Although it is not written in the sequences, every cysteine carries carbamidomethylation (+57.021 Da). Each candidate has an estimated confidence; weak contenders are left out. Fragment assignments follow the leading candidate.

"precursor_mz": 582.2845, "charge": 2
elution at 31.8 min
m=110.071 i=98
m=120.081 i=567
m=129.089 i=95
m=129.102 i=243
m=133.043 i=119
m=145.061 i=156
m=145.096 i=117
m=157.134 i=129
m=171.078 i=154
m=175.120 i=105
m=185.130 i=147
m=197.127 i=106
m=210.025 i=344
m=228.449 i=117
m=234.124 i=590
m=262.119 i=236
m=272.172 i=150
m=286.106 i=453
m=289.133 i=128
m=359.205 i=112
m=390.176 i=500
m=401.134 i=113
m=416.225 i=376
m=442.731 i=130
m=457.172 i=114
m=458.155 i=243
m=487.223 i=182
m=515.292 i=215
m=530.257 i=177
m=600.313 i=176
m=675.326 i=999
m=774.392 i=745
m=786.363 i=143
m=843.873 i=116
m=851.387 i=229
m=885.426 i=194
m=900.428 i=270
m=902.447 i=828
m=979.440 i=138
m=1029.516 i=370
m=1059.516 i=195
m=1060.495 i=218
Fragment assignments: 175.120 -> y1 +R, 272.172 -> y2 +P, 359.205 -> y3 +S, 416.225 -> y4 +G, 515.292 -> y5 +V, 675.326 -> y6 +C, 774.392 -> y7 +V, 902.447 -> y8 +Q, 262.119 -> b2 +NF, 390.176 -> b3 +Q, 885.426 -> y8-NH3, 442.731 -> y8-H2O++, 234.124 -> a2, 145.061 -> int GS, 120.081 -> imm F, 133.043 -> imm C(cam)
Putative IDs:
1. NFQVCVGSPR [secure, 99%]
PTMs: only the fixed ones | Formula: C49H78N16O15S | Calculated monoisotopic mass: 1162.5553 Da | Error: -0.8 ppm | Explained intensity: 56% | Backbone bonds with an ion: 8 of 9 | Protein: Mast cell protease 1 (Mcpt1, P09650) | Species: Rattus norvegicus | Observed mass: 1162.554 Da

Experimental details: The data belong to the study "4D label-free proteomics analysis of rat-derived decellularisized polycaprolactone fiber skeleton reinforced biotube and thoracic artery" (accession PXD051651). This one is from Rattus norvegicus. The sample: material: decellularized polycaprolactone fiber reinforced biotube. Protein digestion was performed with trypsin. Acquired on Orbitrap Fusion with HCD.